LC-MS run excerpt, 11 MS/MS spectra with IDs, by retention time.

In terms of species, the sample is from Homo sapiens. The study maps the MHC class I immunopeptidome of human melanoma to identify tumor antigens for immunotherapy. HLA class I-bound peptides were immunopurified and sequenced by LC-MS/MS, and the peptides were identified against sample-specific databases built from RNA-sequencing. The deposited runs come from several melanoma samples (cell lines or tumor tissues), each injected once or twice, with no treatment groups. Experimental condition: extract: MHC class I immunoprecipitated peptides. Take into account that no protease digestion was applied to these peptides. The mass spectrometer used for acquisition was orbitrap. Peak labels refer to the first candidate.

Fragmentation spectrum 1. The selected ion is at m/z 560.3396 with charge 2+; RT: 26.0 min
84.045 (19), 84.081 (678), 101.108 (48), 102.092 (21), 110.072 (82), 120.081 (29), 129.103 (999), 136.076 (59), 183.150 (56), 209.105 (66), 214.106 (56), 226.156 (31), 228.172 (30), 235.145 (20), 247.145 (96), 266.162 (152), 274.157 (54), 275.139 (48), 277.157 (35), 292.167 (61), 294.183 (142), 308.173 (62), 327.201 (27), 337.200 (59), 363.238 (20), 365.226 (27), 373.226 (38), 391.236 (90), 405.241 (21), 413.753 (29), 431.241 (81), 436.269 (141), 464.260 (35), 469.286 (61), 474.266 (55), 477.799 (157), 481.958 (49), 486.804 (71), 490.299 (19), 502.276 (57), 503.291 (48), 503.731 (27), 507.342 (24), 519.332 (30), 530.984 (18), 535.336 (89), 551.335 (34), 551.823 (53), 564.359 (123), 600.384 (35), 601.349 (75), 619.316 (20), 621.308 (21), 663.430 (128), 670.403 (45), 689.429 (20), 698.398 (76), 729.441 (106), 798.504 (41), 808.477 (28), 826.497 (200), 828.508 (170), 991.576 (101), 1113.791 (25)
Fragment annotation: 84.081 K-NH3 immonium; 826.497 b7; 828.508 y7; 477.799 b8++; 294.183 y2; 436.269 KVAH internal; 729.441 y6; 991.576 y8; 391.236 b3; 110.072 H immonium; 431.241 y3; 601.349 y5; 308.173 VAH internal; 469.286 b8-NH3++; 292.167 b2; 337.200 AHK internal; 136.076 Y immonium; 502.276 y4; 274.157 b2-H2O; 551.823 precursor-NH3++; 101.108 a1; 275.139 b2-NH3; 798.504 a7; 373.226 b3-H2O; 600.384 b5-H2O; 277.157 y2-NH3; 551.335 precursor-H2O++; 519.332 b4; 413.753 b7++; 120.081 F immonium; 808.477 b7-H2O; 365.226 y6++; 405.241 b7-NH3++; 363.238 a3; 689.429 b6
Possible identities:
1) KYVKVAHKF, very strong, 99%

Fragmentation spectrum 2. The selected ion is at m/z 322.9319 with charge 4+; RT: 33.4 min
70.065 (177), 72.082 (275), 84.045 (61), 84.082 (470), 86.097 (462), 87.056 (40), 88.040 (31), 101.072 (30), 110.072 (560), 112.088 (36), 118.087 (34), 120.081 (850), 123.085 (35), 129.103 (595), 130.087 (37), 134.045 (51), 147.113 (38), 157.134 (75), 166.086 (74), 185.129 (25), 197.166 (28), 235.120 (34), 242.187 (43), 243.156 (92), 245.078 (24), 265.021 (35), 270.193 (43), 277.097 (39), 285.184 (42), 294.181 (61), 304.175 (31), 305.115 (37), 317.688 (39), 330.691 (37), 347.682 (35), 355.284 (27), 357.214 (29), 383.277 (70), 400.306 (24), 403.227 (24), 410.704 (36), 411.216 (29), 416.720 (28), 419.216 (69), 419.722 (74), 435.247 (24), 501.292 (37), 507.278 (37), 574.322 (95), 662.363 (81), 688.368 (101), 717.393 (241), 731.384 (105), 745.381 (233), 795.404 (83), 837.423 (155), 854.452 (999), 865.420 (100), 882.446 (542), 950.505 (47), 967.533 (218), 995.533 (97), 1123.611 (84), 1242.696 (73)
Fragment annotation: 854.452 y7-NH3; 120.081 F immonium; 110.072 H immonium; 882.446 b7; 84.082 K-NH3 immonium; 86.097 L/I immonium; 717.393 a6; 745.381 b6; 967.533 a8; 688.368 b5; 865.420 b7-NH3; 995.533 b8; 574.322 b4; 1123.611 b9; 166.086 y1; 294.181 y2; 242.187 LK internal; 87.056 N immonium; 112.088 R-NH3 immonium; 304.175 b2
Possible identities:
1) RFNRNGHLKF, very strong, 99%

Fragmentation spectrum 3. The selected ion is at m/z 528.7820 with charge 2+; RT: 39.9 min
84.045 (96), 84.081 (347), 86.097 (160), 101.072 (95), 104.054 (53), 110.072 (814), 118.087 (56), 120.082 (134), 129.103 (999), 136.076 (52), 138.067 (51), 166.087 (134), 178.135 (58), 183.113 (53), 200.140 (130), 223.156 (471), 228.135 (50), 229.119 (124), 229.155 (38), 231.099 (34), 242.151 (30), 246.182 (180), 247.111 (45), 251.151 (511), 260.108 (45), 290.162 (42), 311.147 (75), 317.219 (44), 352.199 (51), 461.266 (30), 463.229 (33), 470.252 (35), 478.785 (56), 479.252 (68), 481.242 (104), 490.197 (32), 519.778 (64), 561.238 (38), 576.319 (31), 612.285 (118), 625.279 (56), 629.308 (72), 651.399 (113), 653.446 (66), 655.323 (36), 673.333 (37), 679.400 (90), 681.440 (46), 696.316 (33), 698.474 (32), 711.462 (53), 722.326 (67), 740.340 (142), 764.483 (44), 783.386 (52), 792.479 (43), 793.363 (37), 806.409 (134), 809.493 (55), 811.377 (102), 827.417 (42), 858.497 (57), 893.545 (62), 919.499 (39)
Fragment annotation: 110.072 H immonium; 251.151 b2; 223.156 a2; 84.081 K-NH3 immonium; 246.182 y2; 86.097 L/I immonium; 740.340 b6; 806.409 y7; 200.140 AK internal; 612.285 b5; 481.242 b4; 811.377 b7; 84.045 E-H2O immonium; 101.072 Q immonium; 722.326 b6-H2O; 519.778 precursor-H2O++; 118.087 y1; 104.054 M immonium; 783.386 a7; 352.199 b3; 260.108 MQ internal; 317.219 y3; 919.499 y8; 229.155 y2-NH3; 793.363 b7-H2O; 231.099 TE internal; 463.229 b4-H2O; 490.197 TEMQ internal; 576.319 y5
Possible identities:
1) HLTEMQAKV, very strong, 99%

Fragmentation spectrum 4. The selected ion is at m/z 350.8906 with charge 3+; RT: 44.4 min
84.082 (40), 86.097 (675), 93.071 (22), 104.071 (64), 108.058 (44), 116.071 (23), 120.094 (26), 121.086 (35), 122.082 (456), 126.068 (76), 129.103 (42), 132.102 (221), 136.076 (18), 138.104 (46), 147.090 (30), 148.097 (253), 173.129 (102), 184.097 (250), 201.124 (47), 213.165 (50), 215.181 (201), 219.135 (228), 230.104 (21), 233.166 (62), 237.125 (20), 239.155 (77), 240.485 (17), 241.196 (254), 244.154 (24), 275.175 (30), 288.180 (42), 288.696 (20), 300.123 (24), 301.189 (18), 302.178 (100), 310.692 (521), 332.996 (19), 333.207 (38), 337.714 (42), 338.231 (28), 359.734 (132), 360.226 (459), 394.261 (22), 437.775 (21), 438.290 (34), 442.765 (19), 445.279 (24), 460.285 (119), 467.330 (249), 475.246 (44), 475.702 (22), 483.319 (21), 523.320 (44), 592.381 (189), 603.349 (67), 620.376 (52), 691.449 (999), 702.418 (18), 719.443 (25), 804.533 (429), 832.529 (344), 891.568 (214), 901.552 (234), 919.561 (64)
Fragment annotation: 691.449 a6; 86.097 L/I immonium; 310.692 b5++; 360.226 b6++; 804.533 a7; 832.529 b7; 901.552 b8-H2O; 219.135 y2; 132.102 y1; 891.568 a8; 592.381 a5; 460.285 b8++; 302.178 b5-NH3++; 603.349 b5-NH3; 919.561 b8; 620.376 b5; 201.124 y2-H2O; 719.443 b6; 483.319 b4; 702.418 b6-NH3
Possible identities:
1) RIRGHVLSL, very strong, 99%

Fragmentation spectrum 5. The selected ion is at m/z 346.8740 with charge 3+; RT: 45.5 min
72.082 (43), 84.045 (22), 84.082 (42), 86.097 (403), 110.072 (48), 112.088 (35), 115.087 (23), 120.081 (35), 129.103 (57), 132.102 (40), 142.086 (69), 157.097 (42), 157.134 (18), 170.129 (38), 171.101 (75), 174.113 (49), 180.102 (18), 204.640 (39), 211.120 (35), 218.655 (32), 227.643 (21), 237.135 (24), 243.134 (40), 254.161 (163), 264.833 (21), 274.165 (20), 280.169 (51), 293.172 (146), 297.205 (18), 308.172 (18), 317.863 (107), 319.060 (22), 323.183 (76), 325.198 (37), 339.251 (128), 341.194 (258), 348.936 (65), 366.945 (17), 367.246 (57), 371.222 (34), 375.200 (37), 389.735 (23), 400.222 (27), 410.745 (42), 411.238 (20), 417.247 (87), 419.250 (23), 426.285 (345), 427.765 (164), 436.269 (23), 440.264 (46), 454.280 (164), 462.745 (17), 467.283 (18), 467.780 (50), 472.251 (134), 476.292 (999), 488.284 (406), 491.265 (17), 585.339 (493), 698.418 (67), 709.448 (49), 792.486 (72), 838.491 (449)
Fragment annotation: 476.292 y8++; 585.339 y5; 488.284 y4; 86.097 L/I immonium; 426.285 a4; 341.194 b3; 454.280 b4; 427.765 y7++; 254.161 PR internal; 293.172 y5++; 317.863 y8+++; 417.247 y3; 323.183 b3-H2O; 171.101 b3++; 698.418 y6; 367.246 PRL internal; 467.780 y8-NH3++; 157.097 a2; 132.102 y1; 243.134 y2-H2O; 325.198 PAR internal; 112.088 R-NH3 immonium; 400.222 y3-NH3; 389.735 b7++; 436.269 b4-H2O; 419.250 y7-NH3++; 84.045 E-H2O immonium; 227.643 b4++; 467.283 y8-H2O++
Possible identities:
1) SPRLPAREL, very strong, 99%

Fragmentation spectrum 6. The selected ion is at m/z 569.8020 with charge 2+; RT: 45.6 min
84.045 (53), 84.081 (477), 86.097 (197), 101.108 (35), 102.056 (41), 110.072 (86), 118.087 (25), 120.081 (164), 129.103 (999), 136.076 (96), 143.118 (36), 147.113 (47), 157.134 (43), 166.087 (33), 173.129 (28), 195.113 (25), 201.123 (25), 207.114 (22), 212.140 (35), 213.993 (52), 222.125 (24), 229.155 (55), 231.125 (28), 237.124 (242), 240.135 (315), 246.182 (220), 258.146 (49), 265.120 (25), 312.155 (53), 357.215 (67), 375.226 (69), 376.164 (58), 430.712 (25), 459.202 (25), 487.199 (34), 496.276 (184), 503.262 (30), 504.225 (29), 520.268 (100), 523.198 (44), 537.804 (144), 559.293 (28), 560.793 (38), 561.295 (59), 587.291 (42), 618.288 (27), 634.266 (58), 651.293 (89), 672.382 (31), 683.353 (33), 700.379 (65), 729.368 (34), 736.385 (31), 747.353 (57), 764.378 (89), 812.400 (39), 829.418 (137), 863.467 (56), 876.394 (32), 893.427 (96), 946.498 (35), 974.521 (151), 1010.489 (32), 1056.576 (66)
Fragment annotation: 84.081 K-NH3 immonium; 246.182 y2; 86.097 L/I immonium; 120.081 F immonium; 537.804 precursor-CH4SO++; 829.418 b7-CH4SO; 893.427 b7; 764.378 b6; 651.293 b5; 375.226 y3; 357.215 y3-H2O; 700.379 b6-CH4SO; 561.295 precursor-NH3++; 376.164 NNF internal; 634.266 b5-NH3; 747.353 b6-NH3; 863.467 y7; 229.155 y2-NH3; 84.045 E-H2O immonium; 523.198 M[Oxidation]NNF internal; 102.056 E immonium; 560.793 precursor-H2O++; 212.140 b2-CH4SO; 946.498 y8-CH4SO; 101.108 a1; 487.199 b4-NH3; 876.394 b7-NH3; 736.385 a6; 504.225 b4; 118.087 y1
Possible identities:
1) KM[Oxidation]NNFIEKV, very strong, 99%

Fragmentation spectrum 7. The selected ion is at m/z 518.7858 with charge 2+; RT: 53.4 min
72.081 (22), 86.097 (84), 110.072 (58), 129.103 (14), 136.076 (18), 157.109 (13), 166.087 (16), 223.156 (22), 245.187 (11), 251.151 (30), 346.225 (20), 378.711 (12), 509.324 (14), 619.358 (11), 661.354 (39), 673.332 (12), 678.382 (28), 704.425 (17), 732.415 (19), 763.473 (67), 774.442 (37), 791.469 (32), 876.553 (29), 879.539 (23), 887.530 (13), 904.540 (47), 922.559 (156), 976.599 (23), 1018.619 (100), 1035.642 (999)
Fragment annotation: 86.097 L/I immonium; 110.072 H immonium; 251.151 b2; 72.081 V immonium; 223.156 a2; 346.225 b3-H2O; 136.076 Y immonium; 378.711 b7++; 673.332 y6; 619.358 b6
Possible identities:
1) HLLPASHYV, strong, 90%

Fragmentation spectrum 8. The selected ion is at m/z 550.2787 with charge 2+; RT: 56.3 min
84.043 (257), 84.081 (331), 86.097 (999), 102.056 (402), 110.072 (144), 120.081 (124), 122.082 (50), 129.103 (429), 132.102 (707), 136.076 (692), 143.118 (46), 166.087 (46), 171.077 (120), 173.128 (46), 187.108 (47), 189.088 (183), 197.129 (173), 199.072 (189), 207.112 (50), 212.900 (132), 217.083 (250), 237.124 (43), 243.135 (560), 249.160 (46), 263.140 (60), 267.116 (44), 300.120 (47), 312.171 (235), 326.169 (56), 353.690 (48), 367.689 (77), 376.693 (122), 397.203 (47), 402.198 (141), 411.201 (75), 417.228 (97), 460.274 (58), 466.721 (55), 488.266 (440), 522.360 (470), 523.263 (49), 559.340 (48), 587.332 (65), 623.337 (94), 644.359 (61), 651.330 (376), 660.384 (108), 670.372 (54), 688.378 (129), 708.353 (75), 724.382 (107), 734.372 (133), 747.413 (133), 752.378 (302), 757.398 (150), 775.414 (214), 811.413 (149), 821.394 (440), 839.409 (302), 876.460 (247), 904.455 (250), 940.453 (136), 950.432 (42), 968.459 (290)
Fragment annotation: 86.097 L/I immonium; 132.102 y1; 136.076 Y immonium; 243.135 y2-H2O; 821.394 b7-H2O; 488.266 b4; 102.056 E immonium; 651.330 b5; 752.378 b6; 839.409 b7; 968.459 b8; 84.043 E-H2O immonium; 904.455 b8-CH4SO; 217.083 SE internal; 775.414 b7-CH4SO; 199.072 SE-H2O internal; 189.088 TS internal; 811.413 a7; 940.453 a8; 734.372 b6-H2O; 688.378 b6-CH4SO; 376.693 b6++; 171.077 TS-H2O internal; 724.382 a6; 417.228 b3; 623.337 a5; 367.689 b6-H2O++; 411.201 b7-H2O++; 587.332 b5-CH4SO; 460.274 a4; 326.169 b5++
Possible identities:
1) RLM[Oxidation]AYTSEL, very strong, 99%

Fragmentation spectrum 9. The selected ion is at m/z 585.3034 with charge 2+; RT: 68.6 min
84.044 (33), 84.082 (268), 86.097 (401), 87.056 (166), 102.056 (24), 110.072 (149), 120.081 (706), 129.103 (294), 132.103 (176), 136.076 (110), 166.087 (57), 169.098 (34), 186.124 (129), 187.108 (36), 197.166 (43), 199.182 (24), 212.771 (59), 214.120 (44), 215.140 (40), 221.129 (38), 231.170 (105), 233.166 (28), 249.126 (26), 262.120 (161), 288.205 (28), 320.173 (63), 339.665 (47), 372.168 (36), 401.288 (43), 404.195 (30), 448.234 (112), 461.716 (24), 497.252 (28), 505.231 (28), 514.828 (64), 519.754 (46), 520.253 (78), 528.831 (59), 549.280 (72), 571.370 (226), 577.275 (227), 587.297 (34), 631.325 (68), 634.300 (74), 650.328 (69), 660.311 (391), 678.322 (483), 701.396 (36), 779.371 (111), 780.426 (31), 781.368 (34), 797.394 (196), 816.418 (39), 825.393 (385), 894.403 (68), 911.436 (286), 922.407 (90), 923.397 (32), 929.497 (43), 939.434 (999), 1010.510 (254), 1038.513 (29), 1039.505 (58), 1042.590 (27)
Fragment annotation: 939.434 b7; 120.081 F immonium; 678.322 b5; 86.097 L/I immonium; 660.311 b5-H2O; 825.393 b6; 911.436 a7; 1010.510 a8; 577.275 b4; 797.394 a6; 132.103 y1; 87.056 N immonium; 262.120 FN internal; 186.124 NV-CO internal; 448.234 b3; 136.076 Y immonium; 231.170 y2; 922.407 b7-NH3; 549.280 a4; 650.328 a5; 320.173 b2; 339.665 b5++; 519.754 b8++; 214.120 NV internal; 221.129 TF-CO internal; 84.044 E-H2O immonium; 404.195 b6-H2O++; 1038.513 b8; 249.126 TF internal; 102.056 E immonium
Possible identities:
1) RYQETFNVI, very strong, 99%

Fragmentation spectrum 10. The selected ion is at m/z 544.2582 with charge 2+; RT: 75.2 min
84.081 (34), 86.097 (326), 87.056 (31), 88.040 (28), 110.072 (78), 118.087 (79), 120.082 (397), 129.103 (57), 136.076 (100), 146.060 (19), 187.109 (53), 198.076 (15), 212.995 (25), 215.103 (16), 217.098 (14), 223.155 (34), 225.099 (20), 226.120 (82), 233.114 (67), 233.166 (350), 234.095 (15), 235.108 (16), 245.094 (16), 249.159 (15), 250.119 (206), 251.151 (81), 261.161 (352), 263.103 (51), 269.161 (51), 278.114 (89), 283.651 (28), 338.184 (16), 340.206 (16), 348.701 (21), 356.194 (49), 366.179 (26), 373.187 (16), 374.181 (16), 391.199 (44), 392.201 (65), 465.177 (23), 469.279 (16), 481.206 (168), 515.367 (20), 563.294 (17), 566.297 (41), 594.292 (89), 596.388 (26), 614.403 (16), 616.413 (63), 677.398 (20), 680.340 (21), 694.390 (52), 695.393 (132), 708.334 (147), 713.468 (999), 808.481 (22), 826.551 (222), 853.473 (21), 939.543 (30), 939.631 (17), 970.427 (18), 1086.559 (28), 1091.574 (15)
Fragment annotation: 120.082 F immonium; 86.097 L/I immonium; 481.206 b4; 708.334 b6; 594.292 b5; 251.151 b2; 118.087 y1; 110.072 H immonium; 233.114 y2; 566.297 a5; 223.155 a2; 87.056 N immonium; 88.040 D immonium; 366.179 b3; 680.340 a6; 970.427 b8; 215.103 y2-H2O; 338.184 a3
Possible identities:
1) HLDDINFDV, very strong, 99%

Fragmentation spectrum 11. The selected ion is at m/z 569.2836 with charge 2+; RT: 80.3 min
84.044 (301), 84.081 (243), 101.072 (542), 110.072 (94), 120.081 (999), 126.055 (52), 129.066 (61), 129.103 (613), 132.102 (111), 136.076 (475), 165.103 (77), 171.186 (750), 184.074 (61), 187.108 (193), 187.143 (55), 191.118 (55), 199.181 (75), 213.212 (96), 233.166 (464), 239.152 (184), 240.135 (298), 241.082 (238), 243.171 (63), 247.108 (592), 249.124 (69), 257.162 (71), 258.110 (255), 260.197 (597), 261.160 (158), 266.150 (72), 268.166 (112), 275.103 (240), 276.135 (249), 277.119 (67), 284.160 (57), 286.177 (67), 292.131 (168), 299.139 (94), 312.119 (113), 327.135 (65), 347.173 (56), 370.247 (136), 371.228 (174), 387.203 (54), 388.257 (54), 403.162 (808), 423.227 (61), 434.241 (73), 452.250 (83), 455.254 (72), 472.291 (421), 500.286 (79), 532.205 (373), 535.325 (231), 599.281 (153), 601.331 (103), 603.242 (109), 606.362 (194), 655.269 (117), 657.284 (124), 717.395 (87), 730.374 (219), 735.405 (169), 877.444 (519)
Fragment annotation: 120.081 F immonium; 403.162 b3; 260.197 y2; 247.108 a2; 101.072 Q immonium; 136.076 Y immonium; 532.205 b4; 84.044 a1; 258.110 QE internal; 276.135 FQ internal; 84.081 K-NH3 immonium; 275.103 b2; 535.325 y4; 606.362 y5; 371.228 y3-NH3; 735.405 y6; 292.131 YQ internal; 370.247 y3-H2O; 268.166 y4++; 132.102 y1; 603.242 b5; 717.395 y6-H2O; 257.162 QK internal; 243.171 y2-NH3; 423.227 y7-H2O++; 347.173 AFQ internal; 388.257 y3
Possible identities:
1) [Gln->pyro-Glu]-QYQEAFQKL, very strong, 99%